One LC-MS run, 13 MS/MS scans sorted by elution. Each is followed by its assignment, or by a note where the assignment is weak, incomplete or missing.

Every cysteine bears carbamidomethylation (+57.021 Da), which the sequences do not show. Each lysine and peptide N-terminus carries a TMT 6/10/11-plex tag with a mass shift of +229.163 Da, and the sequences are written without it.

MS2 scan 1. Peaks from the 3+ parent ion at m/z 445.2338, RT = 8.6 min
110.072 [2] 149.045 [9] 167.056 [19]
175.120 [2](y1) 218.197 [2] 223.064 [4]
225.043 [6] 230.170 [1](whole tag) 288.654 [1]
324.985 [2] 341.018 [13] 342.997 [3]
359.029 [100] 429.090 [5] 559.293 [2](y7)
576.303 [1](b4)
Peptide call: AAGM(ox)AGAGAGAGAR [60%]

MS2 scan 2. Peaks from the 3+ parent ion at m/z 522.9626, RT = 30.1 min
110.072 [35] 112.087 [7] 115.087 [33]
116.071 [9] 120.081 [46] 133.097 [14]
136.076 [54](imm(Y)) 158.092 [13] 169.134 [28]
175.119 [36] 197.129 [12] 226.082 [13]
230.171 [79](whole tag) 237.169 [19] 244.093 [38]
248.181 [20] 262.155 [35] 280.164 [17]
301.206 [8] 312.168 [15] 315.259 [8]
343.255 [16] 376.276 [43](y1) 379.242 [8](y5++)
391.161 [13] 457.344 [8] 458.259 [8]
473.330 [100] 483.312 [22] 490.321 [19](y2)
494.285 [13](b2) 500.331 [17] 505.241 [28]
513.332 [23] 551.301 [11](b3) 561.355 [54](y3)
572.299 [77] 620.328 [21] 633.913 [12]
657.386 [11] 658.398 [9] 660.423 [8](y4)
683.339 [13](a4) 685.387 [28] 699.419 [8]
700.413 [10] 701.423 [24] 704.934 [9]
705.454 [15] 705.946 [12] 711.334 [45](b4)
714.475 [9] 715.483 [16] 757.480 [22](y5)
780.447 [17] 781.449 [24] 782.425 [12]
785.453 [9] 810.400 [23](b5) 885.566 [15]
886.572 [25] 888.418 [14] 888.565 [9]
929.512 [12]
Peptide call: TYGCVPVANK [99%]
Monoisotopic mass: 1565.8641 Da | Matched intensity: 27%
Likely co-fragmented peptide: GGNNLVSGYPK, charge 3, m/z 521.97; its peaks: b3 458.259, y2 473.330, b4 572.299, b5 685.387, y5 780.447

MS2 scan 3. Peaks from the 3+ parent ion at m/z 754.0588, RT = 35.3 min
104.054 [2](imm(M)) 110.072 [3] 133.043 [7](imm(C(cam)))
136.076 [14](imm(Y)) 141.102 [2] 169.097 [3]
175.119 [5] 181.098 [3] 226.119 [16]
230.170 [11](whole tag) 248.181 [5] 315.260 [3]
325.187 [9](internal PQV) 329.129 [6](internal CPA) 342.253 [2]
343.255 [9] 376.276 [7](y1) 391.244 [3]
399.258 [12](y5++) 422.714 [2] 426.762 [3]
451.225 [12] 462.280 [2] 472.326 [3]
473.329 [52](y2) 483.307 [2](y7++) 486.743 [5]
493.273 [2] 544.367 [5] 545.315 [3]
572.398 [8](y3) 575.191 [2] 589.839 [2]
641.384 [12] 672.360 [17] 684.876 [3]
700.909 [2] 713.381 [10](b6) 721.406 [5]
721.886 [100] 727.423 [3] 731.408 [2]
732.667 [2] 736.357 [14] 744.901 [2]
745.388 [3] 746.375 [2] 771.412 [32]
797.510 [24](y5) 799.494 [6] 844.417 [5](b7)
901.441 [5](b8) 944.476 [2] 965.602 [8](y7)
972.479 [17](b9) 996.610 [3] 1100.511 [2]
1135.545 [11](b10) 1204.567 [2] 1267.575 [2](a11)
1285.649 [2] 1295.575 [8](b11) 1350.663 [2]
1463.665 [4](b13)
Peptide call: GPNTGGMGAYCPAPQVPK [99%]
Monoisotopic mass: 2259.1546 Da | Matched intensity: 42%

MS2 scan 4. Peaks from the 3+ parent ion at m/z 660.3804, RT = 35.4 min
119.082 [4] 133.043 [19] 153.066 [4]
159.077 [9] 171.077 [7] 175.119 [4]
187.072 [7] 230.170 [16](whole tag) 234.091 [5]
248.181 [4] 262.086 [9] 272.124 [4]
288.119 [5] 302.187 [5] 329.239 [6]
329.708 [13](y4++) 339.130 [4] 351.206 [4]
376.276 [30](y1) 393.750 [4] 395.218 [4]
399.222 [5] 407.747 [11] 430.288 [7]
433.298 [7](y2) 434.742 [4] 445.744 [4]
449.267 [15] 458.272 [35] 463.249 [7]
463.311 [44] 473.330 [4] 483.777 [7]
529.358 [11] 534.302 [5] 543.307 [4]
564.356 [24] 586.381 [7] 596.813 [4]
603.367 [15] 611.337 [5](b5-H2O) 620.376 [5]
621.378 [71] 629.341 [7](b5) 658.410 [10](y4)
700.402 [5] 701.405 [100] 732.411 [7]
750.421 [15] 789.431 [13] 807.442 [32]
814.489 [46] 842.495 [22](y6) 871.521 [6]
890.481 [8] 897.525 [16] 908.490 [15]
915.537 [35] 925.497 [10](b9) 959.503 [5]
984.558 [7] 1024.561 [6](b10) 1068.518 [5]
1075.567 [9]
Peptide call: GAPSSPAAGVLPSPQGK [90%]
Monoisotopic mass: 1978.1253 Da | Matched intensity: 15%

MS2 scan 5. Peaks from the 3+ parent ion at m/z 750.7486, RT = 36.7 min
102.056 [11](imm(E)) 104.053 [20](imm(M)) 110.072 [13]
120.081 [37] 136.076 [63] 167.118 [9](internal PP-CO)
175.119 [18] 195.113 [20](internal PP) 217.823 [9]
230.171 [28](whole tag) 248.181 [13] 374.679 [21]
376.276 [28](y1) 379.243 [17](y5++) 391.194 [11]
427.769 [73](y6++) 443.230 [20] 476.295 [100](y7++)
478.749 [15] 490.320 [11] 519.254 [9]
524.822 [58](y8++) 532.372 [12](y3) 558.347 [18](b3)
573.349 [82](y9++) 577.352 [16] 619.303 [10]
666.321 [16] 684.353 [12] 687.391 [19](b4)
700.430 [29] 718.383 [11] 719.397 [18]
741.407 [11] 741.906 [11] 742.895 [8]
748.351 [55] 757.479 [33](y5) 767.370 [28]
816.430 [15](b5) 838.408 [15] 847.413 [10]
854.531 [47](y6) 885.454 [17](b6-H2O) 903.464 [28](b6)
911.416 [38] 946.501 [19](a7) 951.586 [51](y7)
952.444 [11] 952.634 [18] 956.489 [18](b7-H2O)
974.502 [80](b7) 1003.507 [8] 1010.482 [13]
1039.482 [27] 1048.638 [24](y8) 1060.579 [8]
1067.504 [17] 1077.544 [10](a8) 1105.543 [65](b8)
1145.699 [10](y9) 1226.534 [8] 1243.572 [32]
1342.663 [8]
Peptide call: TNIEESAMPPPPPQGVK [99%]
Monoisotopic mass: 2249.2131 Da | Matched intensity: 57%
Likely co-fragmented peptide: M(ox)AGNEYVGFSNATFQSER, charge 3, m/z 751.69; its peaks: y1 175.119, y3 391.194, y4 519.254, y5 666.321, b5 748.351, y6 767.370, y7 838.408, b6 911.416, b7 1010.482, y9 1039.482, b8 1067.504, y11 1243.572

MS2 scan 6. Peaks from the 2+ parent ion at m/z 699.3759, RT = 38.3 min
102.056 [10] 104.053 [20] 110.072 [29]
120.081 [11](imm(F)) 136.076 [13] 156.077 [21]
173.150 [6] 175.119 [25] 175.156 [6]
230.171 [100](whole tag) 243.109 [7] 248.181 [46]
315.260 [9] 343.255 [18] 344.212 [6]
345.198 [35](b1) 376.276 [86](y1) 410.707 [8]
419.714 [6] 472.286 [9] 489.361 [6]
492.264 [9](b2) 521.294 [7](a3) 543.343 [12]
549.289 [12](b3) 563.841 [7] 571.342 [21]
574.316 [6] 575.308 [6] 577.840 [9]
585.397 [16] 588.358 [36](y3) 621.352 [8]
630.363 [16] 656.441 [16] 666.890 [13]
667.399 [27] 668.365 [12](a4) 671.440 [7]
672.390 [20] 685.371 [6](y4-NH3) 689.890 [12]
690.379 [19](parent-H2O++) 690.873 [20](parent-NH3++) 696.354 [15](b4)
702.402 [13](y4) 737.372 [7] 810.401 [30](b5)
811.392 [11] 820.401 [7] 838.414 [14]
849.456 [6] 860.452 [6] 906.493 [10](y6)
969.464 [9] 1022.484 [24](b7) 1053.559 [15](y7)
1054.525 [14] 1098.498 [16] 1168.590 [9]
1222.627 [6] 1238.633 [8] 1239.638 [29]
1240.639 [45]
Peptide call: DFGFNPDK [99%]
Monoisotopic mass: 1396.7393 Da | Matched intensity: 42%

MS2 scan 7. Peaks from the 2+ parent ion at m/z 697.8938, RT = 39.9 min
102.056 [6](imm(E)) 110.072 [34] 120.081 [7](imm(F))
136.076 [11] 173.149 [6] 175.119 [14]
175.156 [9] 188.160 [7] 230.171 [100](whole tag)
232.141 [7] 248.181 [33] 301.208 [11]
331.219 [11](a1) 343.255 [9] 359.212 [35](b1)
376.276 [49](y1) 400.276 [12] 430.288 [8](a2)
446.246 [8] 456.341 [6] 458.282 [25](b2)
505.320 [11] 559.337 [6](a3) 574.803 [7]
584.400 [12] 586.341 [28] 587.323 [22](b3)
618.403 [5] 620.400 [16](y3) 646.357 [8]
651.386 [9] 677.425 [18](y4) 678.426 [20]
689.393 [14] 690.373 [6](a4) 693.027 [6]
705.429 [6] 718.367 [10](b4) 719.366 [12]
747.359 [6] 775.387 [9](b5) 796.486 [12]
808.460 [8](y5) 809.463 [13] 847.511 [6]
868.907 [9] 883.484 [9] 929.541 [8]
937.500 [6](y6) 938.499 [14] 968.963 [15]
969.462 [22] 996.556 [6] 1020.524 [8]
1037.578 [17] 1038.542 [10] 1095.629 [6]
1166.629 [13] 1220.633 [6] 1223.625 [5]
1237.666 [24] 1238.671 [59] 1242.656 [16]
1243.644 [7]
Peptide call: EVEMGPFK [99%]
Monoisotopic mass: 1393.7681 Da | Matched intensity: 36%

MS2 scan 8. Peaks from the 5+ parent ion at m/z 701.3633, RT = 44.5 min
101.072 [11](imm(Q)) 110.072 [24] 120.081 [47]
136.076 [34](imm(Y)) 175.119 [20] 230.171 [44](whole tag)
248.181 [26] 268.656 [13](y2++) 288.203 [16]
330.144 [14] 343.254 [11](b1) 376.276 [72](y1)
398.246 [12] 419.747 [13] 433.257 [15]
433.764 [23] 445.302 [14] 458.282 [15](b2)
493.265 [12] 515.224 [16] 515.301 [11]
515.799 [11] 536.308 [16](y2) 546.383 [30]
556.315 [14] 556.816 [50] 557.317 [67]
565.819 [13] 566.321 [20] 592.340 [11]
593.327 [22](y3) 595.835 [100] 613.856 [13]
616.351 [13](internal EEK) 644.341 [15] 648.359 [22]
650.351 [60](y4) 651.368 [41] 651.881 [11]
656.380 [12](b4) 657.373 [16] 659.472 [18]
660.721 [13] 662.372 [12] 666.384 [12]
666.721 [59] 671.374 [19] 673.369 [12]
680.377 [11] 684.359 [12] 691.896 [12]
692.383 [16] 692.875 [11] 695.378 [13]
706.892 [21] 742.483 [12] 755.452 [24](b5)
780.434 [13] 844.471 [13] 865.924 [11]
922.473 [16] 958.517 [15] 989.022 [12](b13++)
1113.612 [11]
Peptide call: IDPTVTM(ox)MQVEEKPDVTYSDVGGCK [55%]; or IDPTVTMM(ox)QVEEKPDVTYSDVGGCK [35%]
The site of the modification is ambiguous.

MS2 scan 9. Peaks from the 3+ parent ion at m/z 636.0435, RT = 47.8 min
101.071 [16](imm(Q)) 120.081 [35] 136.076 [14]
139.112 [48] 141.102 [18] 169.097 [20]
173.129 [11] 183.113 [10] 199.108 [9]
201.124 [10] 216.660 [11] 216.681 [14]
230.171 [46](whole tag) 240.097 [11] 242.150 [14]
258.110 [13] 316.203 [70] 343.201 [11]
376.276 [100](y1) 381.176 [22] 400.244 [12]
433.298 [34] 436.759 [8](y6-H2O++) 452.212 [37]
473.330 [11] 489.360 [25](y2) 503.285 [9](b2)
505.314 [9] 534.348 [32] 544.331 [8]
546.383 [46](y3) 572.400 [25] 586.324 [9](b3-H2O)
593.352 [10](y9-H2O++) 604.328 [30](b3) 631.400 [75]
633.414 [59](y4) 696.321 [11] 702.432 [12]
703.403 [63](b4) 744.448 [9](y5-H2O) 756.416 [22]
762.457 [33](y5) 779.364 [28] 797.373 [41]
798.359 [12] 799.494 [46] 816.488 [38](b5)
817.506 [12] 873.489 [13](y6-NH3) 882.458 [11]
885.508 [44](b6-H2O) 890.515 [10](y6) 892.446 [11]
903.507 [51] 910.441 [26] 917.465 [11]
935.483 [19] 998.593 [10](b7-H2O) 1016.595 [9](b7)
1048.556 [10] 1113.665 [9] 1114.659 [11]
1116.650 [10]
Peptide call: CLTVLSLQESGLK [99%]
Monoisotopic mass: 1905.1011 Da | Matched intensity: 39%

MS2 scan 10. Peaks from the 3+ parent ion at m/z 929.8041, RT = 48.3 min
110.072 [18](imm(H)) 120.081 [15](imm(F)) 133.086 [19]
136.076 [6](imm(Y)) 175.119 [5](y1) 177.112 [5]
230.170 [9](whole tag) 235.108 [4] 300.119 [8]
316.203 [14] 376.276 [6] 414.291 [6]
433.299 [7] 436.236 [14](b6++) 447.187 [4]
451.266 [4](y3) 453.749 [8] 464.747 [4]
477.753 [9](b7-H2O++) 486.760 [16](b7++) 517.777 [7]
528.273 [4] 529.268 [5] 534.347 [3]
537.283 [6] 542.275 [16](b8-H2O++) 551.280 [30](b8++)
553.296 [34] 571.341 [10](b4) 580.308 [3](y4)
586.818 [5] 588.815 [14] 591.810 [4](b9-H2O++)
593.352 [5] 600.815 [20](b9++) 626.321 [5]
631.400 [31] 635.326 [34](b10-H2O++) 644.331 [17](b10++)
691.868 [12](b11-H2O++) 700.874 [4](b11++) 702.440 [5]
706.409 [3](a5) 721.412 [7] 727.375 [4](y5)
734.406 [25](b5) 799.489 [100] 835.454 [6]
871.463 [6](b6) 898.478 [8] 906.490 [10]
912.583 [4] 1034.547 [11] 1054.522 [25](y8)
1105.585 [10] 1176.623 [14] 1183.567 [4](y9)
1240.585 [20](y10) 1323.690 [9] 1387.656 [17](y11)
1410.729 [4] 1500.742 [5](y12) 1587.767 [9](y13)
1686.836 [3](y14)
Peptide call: GGNLYHTEVSLFGEPTEFEYLR [99%]
Monoisotopic mass: 2786.3755 Da | Matched intensity: 48%

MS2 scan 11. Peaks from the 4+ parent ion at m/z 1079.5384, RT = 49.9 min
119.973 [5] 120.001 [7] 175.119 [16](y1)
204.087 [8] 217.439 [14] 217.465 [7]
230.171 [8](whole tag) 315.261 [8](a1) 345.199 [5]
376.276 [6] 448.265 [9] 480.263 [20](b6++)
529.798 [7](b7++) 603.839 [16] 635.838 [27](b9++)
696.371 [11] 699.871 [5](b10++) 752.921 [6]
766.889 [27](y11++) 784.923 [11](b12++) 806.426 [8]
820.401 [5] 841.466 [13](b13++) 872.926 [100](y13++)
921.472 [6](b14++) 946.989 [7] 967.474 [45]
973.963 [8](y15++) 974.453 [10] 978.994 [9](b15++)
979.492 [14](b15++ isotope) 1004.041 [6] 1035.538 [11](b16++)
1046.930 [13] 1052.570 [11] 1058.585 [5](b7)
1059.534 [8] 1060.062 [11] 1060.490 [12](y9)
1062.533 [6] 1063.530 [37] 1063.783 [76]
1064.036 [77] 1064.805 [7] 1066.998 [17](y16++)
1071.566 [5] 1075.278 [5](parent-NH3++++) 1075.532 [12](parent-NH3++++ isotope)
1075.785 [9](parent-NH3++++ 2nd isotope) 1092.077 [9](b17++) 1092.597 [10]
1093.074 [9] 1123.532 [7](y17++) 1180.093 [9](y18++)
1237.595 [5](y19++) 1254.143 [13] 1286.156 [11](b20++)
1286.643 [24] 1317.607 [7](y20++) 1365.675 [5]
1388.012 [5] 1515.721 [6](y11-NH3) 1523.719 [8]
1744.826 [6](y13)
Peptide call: IM(ox)RPTDVPDQGLLCDLLWSDPDKDVQGWGENDR [90%]
Monoisotopic mass: 4314.1091 Da | Matched intensity: 45%

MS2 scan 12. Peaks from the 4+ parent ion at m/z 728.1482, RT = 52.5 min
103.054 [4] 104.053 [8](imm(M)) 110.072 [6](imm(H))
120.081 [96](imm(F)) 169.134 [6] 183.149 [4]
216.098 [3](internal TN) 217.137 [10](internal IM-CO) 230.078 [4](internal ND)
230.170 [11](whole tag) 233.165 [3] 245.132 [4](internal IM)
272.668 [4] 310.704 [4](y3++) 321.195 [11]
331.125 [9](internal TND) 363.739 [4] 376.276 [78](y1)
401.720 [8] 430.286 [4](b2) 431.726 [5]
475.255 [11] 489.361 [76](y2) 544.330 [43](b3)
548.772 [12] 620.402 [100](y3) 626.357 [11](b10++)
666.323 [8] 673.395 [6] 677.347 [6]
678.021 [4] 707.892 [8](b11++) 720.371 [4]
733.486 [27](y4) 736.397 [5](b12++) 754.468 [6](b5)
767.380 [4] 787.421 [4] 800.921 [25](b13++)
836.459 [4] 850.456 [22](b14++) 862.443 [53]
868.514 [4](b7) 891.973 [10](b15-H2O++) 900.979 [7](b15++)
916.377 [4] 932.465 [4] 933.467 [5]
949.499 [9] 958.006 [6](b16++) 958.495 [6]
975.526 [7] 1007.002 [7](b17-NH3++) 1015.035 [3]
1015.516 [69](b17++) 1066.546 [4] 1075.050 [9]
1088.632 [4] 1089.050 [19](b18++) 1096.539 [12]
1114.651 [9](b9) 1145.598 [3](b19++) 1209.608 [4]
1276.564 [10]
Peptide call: SINPLGGFVHYGEVTNDFIMLK [99%]
Monoisotopic mass: 2908.5563 Da | Matched intensity: 74%
Likely co-fragmented peptide: LAMQEFM(ox)ILPVGAESFR, charge 3, m/z 728.72; its peaks: y6 666.323, b4 673.395, y8 862.443, b6 949.499, y9 975.526, b7 1096.539

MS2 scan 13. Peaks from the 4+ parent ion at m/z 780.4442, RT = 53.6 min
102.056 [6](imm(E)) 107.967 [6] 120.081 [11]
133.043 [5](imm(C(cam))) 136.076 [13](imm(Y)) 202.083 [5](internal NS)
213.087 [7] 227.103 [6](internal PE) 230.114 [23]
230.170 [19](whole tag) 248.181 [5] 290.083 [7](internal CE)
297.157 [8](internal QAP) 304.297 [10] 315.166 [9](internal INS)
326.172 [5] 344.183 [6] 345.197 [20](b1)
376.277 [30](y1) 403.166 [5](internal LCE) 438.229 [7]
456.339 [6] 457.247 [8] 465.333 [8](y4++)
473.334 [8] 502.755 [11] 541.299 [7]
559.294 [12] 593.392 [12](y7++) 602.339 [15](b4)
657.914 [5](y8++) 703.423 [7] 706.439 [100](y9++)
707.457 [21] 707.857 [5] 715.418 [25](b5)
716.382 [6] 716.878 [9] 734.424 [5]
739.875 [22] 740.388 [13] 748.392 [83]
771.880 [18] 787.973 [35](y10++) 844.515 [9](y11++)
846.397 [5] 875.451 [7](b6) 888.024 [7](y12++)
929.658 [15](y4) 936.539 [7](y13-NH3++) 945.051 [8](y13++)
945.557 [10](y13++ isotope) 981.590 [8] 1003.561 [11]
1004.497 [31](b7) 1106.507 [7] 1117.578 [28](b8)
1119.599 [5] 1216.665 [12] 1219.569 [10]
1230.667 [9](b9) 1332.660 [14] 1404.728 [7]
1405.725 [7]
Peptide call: DGTVLCELINSLYPEGQAPVKK [99%]
Monoisotopic mass: 3117.7353 Da | Matched intensity: 53%

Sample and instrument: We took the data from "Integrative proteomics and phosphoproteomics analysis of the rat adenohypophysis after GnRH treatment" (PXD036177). The sample under study is from Rattus norvegicus. Recorded for this sample: material: adenohypophysis; multiplexed conditions: negative control and GnRH (gonadorelin) treated. Enzyme used for proteolysis: trypsin. The instrument was Q Exactive HF, and the fragmentation method was HCD.